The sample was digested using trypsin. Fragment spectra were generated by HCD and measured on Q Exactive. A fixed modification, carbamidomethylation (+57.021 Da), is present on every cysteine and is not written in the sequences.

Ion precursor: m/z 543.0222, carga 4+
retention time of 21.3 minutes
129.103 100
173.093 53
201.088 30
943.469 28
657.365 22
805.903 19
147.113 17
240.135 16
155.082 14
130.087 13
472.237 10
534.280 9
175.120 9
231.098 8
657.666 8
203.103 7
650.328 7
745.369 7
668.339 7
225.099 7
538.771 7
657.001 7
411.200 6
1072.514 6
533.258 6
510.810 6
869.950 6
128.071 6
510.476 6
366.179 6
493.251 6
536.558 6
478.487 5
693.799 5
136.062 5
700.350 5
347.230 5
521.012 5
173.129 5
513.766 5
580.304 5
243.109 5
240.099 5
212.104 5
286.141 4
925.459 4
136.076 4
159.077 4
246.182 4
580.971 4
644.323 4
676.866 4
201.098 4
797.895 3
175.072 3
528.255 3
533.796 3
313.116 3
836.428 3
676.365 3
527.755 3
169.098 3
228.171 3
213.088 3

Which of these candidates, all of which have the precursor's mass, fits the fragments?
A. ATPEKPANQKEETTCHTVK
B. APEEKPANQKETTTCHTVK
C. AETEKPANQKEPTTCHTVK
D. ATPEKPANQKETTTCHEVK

C; AETEKPANQKEPTTCHTVK. Matching b and y ions: 6 for A, 6 for B, 13 for C and 3 for D.

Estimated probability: 99%
Ions assigned: y1-H2O at 129.103 | a2 at 173.093 | b2 at 201.088 | y8 at 943.469 | y14++ at 805.903 | y1 at 147.113 | y1-NH3 at 130.087 | y8++ at 472.237 | y6 at 745.369 | int. PANQKE at 668.339 | parent-NH3++++ at 538.771 | y17+++ at 657.001 | int. PANQ at 411.200 | y9 at 1072.514 | y15++ at 869.950 | y3 at 347.230 | y15+++ at 580.304 | y8-H2O at 925.459 | y2 at 246.182 | y5 at 644.323 | y9-H2O++ 13C at 528.255 | y9-H2O++ at 527.755 | y2-H2O at 228.171